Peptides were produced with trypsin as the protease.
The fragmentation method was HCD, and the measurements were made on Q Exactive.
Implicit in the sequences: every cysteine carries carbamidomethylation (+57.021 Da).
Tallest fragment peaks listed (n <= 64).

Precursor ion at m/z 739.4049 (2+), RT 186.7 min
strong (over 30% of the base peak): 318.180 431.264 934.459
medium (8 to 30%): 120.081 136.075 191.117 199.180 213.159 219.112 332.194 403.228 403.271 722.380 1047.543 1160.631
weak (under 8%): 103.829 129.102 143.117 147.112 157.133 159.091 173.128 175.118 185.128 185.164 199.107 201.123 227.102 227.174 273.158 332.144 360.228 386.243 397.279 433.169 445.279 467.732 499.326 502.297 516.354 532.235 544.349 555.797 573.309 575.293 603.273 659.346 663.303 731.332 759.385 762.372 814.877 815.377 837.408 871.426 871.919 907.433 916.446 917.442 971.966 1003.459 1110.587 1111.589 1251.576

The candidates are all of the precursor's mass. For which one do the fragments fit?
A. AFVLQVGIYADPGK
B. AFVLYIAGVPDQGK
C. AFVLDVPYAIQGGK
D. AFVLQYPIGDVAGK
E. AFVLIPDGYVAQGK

Selected: E, AFVLIPDGYVAQGK. b and y ions matched: 6 for A, 7 for B, 7 for C, 7 for D and 14 for E.

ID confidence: 0.99
Fragment annotation:
  147.112 y1
  332.194 y3
  403.228 y4
  502.297 y5
  722.380 y7
  837.408 y8
  934.459 y9
  467.732 y9 2+
  1047.543 y10
  1160.631 y11
  219.112 b2
  318.180 b3
  431.264 b4
  544.349 b5
  129.102 y1-H2O
  916.446 y9-H2O
  917.442 y9-NH3
  191.117 a2
  403.271 a4
  516.354 a5
  185.164 int(VL-CO)
  199.180 int(LI-CO)
  213.159 int(VL)
  227.174 int(LI)
  360.228 int(FVL)
  433.169 int(PDGY)
  532.235 int(PDGYV)
  603.273 int(PDGYVA)
  120.081 immonium F
  136.075 immonium Y